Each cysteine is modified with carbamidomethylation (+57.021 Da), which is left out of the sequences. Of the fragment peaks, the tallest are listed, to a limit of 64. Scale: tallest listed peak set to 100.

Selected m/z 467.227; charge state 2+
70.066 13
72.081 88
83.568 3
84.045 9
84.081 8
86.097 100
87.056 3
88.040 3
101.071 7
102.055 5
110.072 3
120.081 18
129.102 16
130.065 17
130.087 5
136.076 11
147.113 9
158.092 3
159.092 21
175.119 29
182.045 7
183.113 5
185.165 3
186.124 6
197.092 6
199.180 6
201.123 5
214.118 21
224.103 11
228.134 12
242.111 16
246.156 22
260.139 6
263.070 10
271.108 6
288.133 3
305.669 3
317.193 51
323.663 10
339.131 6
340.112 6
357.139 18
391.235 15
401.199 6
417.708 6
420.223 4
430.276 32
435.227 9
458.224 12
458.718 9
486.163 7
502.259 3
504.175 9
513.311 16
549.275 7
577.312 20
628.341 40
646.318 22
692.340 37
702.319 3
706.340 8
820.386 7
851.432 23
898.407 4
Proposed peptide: (+27.99)-NVDM(+15.99)IAAR (probable, 85%)
Modifications: formylation on the N-terminus and oxidation on M4 | Formula: C37H64N12O14S | Theoretical neutral mass: 932.4386 Da | Intensity explained: 64% | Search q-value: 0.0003 | Neutral mass: 932.439 Da
Peak assignments: 175.119 [y1], 246.156 [y2], 317.193 [y3], 430.276 [y4], 577.312 [y5], 692.340 [y6], 242.111 [b2], 357.139 [b3], 504.175 [b4], 158.092 [y1-NH3], 513.311 [y5-CH4SO], 628.341 [y6-CH4SO], 224.103 [b2-H2O], 339.131 [b3-H2O], 340.112 [b3-NH3], 486.163 [b4-H2O], 214.118 [a2], 435.227 [parent-CH4SO 2+], 458.224 [parent-H2O 2+], 458.718 [parent-NH3 2+], 263.070 [int DM(+15.99)], 72.081 [immonium V], 86.097 [immonium L/I], 87.056 [immonium N], 88.040 [immonium D]

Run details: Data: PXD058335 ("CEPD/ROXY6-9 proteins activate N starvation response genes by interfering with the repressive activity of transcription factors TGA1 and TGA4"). Species of origin: Arabidopsis thaliana. Recorded for this sample: strain: Col-0; material: root; treatment: biotin 150 µM, 1 h; extract: streptavidin pull-down of biotinylated proteins. Digestion was done with trypsin. Spectra from Q Exactive HF. Note that fragments of known charge are reported as if singly charged.